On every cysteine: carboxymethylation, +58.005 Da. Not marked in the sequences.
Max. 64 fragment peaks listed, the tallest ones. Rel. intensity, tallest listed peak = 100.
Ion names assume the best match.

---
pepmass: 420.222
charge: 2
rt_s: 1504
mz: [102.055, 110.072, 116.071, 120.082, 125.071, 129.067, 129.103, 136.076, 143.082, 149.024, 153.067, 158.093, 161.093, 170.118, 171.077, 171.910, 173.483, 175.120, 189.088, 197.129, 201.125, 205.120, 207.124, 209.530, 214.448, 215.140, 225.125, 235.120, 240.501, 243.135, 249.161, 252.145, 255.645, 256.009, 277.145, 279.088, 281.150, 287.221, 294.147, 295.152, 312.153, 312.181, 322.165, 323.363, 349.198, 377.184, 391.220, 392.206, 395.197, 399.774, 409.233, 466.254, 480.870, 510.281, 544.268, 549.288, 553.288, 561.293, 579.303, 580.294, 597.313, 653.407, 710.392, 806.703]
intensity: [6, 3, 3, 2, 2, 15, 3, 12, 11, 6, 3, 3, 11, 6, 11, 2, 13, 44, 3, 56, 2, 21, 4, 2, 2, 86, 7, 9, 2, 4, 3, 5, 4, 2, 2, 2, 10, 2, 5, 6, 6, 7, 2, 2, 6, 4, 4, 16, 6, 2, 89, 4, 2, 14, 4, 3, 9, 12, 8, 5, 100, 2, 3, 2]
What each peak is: 175.120 [y1 +R]; 312.181 [y2 +H]; 409.233 [y3 +P]; 510.281 [y4 +T]; 255.645 [y4²⁺]; 597.313 [y5 +S]; 710.392 [y6 +I]; 243.135 [b2 +EI]; 158.093 [y1-NH3]; 295.152 [y2-NH3]; 391.220 [y3-H2O]; 392.206 [y3-NH3]; 579.303 [y5-H2O]; 225.125 [b2-H2O]; 312.153 [b3-H2O]; 102.055 [a1]; 215.140 [a2]; 161.093 [int. ST-CO]; 171.077 [int. ST-H2O]; 189.088 [int. ST]; 201.125 [int. IS]; 207.124 [int. PH-CO]; 235.120 [int. PH]; 110.072 [H immonium]
Shortlist:
* EISTPHR [99%]
Modifications: none; Calculated monoisotopic mass: 838.4297 Da; Intensity explained: 64%; Cleavage: one end was not made by the enzyme; Order not shown by the fragments: none

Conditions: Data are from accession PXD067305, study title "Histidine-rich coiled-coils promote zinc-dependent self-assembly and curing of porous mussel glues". Organism(s): Mytilus edulis. Gel bands reduced with DTT, alkylated with iodoacetic acid, trypsin digested; nano-LC on Acclaim PepMap C18, 3 h 2-35% acetonitrile gradient; Orbitrap Fusion, MS1 120,000 resolution, HCD MS2 at top speed. Protease used: trypsin. The spectra were recorded on Orbitrap Fusion.